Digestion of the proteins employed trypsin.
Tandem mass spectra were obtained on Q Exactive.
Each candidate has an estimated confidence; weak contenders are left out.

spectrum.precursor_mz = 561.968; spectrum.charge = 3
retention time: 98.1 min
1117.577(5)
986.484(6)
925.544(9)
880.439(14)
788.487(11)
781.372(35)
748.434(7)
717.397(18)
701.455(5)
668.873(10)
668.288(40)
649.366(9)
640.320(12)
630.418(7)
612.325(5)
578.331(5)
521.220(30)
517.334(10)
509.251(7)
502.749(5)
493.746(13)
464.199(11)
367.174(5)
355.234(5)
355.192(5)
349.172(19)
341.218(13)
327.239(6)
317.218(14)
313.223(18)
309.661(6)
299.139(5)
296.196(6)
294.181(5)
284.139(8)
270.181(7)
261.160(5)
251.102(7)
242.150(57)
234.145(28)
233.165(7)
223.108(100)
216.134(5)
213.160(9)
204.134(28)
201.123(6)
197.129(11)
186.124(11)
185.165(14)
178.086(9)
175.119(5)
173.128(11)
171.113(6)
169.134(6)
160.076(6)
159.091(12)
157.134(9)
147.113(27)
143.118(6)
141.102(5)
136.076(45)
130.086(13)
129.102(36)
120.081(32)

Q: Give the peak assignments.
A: 129.102 = y1-18; 130.086 = y1-17; 136.076 = immonium Y; 147.113 = y1; 159.091 = immonium W; 186.124 = y2-18; 204.134 = y2; 223.108 = a2; 251.102 = b2; 317.218 = y3; 509.251 = internal-PPWQ; 517.334 = y5; 630.418 = y6; 668.873 = y12^2; 701.455 = y7; 717.397 = y13^2; 788.487 = y8; 925.544 = y9

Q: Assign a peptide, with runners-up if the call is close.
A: SYPPWQHSALSLLGK
Estimated probability: 99%
Next best: -

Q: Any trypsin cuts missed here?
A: No, none.

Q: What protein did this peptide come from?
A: Leucine--tRNA ligase, cytoplasmic (LOC127363473, A0A8C4GK88), residues 1060 to 1074.

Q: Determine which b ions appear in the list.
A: b2.

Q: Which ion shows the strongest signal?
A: What appears at m/z 223.108 is a2, namely the first 2 residues (SY), charge 1+, minus CO.